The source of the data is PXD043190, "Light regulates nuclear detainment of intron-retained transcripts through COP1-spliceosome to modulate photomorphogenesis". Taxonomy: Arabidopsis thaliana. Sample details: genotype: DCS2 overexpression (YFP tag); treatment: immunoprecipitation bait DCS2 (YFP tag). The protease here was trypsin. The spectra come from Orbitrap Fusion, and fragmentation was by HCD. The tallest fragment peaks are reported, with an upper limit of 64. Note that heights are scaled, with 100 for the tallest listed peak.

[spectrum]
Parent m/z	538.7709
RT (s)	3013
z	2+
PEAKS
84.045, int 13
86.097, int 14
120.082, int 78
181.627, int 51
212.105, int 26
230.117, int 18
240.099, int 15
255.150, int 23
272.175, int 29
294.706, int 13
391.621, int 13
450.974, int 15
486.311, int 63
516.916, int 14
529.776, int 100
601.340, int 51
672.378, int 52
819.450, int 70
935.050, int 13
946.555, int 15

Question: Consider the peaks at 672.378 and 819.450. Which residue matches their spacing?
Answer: Delta = 147.072; match: phenylalanine (F) (residue mass 147.068).

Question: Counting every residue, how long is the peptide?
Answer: Residues: 9.

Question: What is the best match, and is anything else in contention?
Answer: QEFADTLPR
Assignment confidence: very high
Competing matches: -

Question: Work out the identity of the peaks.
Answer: 84.045 is imm(E-H2O) | 86.097 is imm(L/I) | 120.082 is imm(F) | 230.117 is a2 | 240.099 is b2-H2O | 255.150 is y2-NH3 | 272.175 is y2 | 486.311 is y4 | 529.776 is prec-H2O²⁺ | 601.340 is y5 | 672.378 is y6 | 819.450 is y7

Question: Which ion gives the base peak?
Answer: The identity of the m/z 529.776 peak is prec-H2O²⁺: the whole peptide after loss of water.

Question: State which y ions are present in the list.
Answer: y2, y4, y5, y6 and y7.